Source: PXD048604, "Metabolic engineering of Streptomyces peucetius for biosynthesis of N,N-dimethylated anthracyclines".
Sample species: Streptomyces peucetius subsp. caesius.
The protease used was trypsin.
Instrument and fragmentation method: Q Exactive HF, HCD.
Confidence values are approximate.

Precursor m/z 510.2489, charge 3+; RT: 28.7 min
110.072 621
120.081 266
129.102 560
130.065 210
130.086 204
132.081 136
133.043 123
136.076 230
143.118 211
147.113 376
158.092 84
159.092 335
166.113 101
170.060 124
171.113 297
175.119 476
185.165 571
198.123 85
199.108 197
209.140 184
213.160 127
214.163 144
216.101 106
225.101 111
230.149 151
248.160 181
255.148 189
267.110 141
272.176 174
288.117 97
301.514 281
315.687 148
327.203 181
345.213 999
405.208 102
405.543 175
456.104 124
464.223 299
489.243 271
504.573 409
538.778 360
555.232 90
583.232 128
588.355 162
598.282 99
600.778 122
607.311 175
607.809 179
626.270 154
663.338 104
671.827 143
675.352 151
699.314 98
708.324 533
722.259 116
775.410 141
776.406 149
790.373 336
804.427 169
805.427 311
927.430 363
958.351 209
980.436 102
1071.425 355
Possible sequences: {"WEHVMSEAVERR": "99%"}
Modified residues: none | Monoisotopic mass: 1527.7252 Da | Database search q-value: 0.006
Peak annotations:
y1	175.119
y2++	166.113
y5++	315.687
y8++	489.243
y9++	538.778
y10++	607.311
y10+++	405.208
y11++	671.827
y1-NH3	158.092
prec-NH3+++	504.573
int. SEA	288.117
imm. H	110.072
imm. W	159.092
y10++ iso1	607.809